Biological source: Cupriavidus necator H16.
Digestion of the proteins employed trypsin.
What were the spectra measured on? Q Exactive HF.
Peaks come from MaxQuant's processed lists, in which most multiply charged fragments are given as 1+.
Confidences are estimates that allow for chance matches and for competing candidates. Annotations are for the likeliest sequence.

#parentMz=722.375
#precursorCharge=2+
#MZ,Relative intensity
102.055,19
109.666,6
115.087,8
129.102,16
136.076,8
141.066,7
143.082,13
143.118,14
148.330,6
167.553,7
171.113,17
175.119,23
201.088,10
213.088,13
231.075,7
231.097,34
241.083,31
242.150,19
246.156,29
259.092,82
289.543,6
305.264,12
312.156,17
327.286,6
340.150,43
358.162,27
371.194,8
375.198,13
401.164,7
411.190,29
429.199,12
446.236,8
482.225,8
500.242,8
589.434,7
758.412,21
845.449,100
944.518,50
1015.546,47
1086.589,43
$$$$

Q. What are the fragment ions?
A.
  175.119 y1
  246.156 y2
  375.198 y3
  446.236 y4
  758.412 y7
  845.449 y8
  944.518 y9
  1015.546 y10
  1086.589 y11
  259.092 b2
  358.162 b3
  429.199 b4
  371.194 y7-17(2+)
  241.083 b2-18
  340.150 b3-18
  411.190 b4-18
  482.225 b5-18
  102.055 a1
  231.097 a2
  115.087 int(AA-28)
  143.082 int(AA)
  143.118 int(VA-28)
  171.113 int(VA)
  201.088 int(AE)
  242.150 int(QL)

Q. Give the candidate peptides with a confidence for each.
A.
- EEVAAVSAQLAEAR (99%)

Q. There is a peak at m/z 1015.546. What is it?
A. Identity of m/z 1015.546: y10 - the last 10 residues (AVSAQLAEAR), charge 1+.

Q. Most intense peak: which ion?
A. Peak m/z 845.449 -> y8: the last 8 residues (SAQLAEAR), charge 1+.

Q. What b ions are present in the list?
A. b2, b3 and b4.